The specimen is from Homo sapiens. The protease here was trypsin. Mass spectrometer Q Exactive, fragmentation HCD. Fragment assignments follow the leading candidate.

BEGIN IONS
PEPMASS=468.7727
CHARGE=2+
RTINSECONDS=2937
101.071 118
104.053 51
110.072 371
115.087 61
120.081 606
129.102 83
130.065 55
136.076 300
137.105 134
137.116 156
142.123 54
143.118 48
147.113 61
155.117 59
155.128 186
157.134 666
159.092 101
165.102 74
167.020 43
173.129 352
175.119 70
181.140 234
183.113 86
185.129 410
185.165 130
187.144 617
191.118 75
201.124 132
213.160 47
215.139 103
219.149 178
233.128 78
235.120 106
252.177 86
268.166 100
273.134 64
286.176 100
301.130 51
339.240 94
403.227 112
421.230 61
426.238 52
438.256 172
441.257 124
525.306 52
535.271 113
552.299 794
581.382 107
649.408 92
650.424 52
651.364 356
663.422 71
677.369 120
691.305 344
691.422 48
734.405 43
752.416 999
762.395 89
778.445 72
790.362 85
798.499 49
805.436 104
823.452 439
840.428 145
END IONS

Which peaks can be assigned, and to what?
752.416 is y6; 552.299 is y4; 157.134 is a2; 823.452 is y7; 185.129 is b2; 651.364 is y5; 173.129 is TV-CO internal; 181.140 is y1; 438.256 is y3; 201.124 is TV internal; 535.271 is y4-NH3; 403.227 is y7-H2O(2+); 805.436 is y7-H2O; 159.092 is immonium W; 286.176 is b3; 268.166 is b3-H2O; 252.177 is y2; 183.113 is TV-H2O internal; 273.134 is NW-CO internal; 421.230 is y3-NH3; 301.130 is NW internal; 734.405 is y6-H2O

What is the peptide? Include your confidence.
LATVNWAR[+6.0201]
Confidence in the match: high

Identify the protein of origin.
Zinc finger protein-like 1 (ZFPL1, O95159), residues 122 to 129.

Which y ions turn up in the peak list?
y1, y2, y3, y4, y5, y6 and y7.

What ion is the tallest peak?
The peak at m/z 752.416 is y6: the last 6 residues (TVNWAR), charge 1+.